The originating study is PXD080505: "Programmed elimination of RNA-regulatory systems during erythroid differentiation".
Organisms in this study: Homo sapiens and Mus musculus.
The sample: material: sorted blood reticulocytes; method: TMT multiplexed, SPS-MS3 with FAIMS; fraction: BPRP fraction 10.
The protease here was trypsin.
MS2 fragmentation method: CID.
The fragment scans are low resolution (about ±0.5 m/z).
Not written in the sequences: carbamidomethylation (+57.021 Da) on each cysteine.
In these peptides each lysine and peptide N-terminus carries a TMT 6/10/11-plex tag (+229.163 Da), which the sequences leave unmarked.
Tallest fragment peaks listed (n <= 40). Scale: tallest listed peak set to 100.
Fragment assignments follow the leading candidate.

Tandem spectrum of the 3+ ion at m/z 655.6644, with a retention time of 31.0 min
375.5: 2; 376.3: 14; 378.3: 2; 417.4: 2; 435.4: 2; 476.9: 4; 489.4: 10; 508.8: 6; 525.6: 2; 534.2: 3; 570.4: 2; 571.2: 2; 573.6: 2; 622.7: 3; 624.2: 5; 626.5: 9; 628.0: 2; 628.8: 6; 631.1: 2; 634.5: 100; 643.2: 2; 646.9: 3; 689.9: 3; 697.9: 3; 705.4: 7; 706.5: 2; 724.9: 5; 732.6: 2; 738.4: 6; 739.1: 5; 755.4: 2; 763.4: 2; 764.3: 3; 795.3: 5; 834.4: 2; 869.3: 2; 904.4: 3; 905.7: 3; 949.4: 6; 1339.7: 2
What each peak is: 376.3: y1 +K, 489.4: y2 +I, 626.5: y3 +H, 755.4: y4 +E, 435.4: y5²⁺ +N, 508.8: y6²⁺ +M[Oxidation], 631.1: y8²⁺ +ED, 705.4: b4, 834.4: b5 +E, 949.4: b6 +D, 1339.7: b9 +M[Oxidation]NE, 706.5: b4 iso1
Call: FNVDEDM[Oxidation]NEHIK [secure]
Formula: C79[13C]8H135N19[15N]2O28S
Theoretical neutral mass: 1963.9715 Da
Intensity explained: 26%
Backbone bonds with an ion: 8 of 11
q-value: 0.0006
Source protein: S-adenosylmethionine-dependent nucleotide dehydratase RSAD2 (Rsad2, Q8CBB9)
Species: Mus musculus
Order taken from the database: F1-D4